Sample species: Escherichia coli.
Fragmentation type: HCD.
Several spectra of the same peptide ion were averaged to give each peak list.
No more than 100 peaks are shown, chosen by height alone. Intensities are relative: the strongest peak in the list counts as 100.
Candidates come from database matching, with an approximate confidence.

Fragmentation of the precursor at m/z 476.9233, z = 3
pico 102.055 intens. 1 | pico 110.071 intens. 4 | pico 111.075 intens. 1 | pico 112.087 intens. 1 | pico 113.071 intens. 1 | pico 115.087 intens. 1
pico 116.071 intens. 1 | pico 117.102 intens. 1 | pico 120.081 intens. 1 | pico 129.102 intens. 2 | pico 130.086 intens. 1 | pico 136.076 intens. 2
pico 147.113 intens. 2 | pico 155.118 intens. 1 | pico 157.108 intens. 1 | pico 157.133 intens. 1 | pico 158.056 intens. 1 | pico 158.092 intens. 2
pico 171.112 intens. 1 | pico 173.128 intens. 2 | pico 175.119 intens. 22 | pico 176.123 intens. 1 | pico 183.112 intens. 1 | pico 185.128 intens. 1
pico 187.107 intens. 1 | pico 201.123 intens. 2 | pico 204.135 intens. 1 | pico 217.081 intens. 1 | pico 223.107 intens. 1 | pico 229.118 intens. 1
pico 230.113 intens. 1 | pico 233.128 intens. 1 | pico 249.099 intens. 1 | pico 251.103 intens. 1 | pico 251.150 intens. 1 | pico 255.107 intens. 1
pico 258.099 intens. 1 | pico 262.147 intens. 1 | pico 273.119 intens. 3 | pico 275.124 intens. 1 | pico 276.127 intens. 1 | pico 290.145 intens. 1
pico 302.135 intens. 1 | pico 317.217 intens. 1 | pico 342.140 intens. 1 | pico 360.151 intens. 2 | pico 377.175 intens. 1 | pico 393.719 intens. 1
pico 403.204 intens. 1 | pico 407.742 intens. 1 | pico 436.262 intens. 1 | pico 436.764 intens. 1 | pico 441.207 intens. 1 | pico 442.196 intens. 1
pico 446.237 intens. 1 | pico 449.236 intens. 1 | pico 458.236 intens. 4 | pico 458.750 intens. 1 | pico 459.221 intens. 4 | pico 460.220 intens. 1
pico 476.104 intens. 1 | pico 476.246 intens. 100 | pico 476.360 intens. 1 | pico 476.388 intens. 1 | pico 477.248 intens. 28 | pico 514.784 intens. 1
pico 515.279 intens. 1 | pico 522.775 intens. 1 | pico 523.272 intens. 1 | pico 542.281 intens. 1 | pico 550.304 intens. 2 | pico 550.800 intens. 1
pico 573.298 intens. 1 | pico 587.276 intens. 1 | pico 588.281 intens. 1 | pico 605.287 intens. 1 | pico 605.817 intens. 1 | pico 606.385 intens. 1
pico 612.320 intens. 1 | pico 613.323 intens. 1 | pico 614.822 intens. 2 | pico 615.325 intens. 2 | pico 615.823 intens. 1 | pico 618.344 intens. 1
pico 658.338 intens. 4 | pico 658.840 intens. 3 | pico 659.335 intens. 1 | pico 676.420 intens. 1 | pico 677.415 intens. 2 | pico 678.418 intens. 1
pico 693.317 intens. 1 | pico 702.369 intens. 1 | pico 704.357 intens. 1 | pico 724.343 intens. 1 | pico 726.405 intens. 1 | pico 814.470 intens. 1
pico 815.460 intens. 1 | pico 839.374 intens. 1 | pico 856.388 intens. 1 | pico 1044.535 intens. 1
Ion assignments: 175.119 y1 +R, 403.204 y3 +NN, 393.719 y6²⁺ +QVR, 458.236 y7²⁺ +E, 514.784 y8²⁺ +L, 550.304 y9²⁺ +A, 614.822 y10²⁺ +E, 658.338 y11²⁺ +S, 201.123 b2 +LS, 157.108 y1-H2O, 158.092 y1-NH3, 542.281 y4-NH3, 449.236 y7-H2O²⁺, 605.817 y10-H2O²⁺, 183.112 b2-H2O, 173.128 a2, 157.133 int AL-CO, 185.128 int AL, 217.081 int SE, 102.055 imm(E), 112.087 imm(R-NH3), 176.123 y1 M+1, 515.279 y8²⁺ M+1, 550.800 y9²⁺ M+1, 615.325 y10²⁺ M+1, 615.823 y10²⁺ M+2, 658.840 y11²⁺ M+1, 659.335 y11²⁺ M+2
Suggested sequence: LSEALEQVRNNR, almost certain
Modified residues: none
Molecular formula: C58H101N21O21
Intensity explained: 24%
Cleavages seen: 8 of 11
Protein's organism: Escherichia coli
Residues the ladder does not order: Q7-R9